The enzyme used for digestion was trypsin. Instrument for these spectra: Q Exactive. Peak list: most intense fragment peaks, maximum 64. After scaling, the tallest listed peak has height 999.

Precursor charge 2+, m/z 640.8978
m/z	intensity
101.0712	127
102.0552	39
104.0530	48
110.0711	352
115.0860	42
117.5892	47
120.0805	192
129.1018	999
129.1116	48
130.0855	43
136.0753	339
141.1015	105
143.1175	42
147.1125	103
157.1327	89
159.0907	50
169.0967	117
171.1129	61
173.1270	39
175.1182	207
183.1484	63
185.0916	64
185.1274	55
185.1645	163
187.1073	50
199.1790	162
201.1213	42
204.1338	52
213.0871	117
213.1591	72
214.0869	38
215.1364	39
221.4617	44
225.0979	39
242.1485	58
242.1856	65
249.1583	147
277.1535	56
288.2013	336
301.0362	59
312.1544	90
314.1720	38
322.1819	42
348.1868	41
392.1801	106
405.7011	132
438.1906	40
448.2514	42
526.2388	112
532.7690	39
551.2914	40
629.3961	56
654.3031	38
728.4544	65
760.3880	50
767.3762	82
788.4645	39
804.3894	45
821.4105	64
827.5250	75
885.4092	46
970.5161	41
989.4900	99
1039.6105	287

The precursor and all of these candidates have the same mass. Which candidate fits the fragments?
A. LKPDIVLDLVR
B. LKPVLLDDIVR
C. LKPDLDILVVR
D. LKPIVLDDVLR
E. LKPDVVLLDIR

Option: E; peptide: LKPDVVLLDIR.

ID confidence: 98%
Assigned peaks: 129.1116 [imm. R] | 175.1182 [y1] | 242.1856 [b2] | 288.2013 [y2] | 629.3961 [y5] | 827.5250 [y7] | 1039.6105 [y9]